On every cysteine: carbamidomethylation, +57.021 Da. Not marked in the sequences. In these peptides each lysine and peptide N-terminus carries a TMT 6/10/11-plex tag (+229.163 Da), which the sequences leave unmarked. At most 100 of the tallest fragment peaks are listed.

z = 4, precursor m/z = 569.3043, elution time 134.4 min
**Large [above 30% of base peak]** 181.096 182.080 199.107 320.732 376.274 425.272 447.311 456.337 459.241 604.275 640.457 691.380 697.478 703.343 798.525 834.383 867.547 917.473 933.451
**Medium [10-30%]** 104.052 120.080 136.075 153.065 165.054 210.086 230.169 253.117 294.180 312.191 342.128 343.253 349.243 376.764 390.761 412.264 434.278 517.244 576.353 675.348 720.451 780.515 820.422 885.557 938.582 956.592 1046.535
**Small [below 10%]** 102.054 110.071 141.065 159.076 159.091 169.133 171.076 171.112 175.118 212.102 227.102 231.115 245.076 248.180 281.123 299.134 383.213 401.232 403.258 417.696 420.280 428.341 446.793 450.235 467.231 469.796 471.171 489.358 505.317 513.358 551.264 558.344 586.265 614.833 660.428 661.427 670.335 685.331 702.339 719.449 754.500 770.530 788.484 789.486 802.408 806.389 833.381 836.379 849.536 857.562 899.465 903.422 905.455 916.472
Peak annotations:
* 376.27 = y1
* 447.31 = y2
* 576.35 = y3
* 691.38 = y4
* 820.42 = y5
* 917.47 = y6
* 459.24 = y6++
* 614.83 = y9++
* 517.24 = b3
* 604.28 = b4
* 703.34 = b5
* 834.38 = b6
* 933.45 = b7
* 1046.54 = b8
* 558.34 = y3-H2O
* 802.41 = y5-H2O
* 899.47 = y6-H2O
* 450.24 = y6-H2O++
* 586.27 = b4-H2O
* 685.33 = b5-H2O
* 675.35 = a5
* 806.39 = a6
* 905.46 = a7
* 294.18 = internal LPT-H2O
* 312.19 = internal LPT
* 342.13 = internal PED
* 425.27 = internal LPTI
* 471.17 = internal PEDE
* 102.05 = imm(E)
* 104.05 = imm(M)
* 230.17 = tag ion
Match: DGDSVMVLPTIPEDEAK
Match confidence: 99%
Molecular formula: C93[13C]8H166N20[15N]2O34S; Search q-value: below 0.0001; Source protein: Peroxiredoxin-6 (PRDX6, A0ABI7WE97)

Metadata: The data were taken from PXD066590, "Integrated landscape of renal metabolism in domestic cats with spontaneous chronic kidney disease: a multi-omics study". Taxonomy: Felis catus. Conditions of this sample: material: kidney cortex. The proteins had been digested by trypsin. Measurements were performed with Orbitrap Fusion Lumos as the instrument.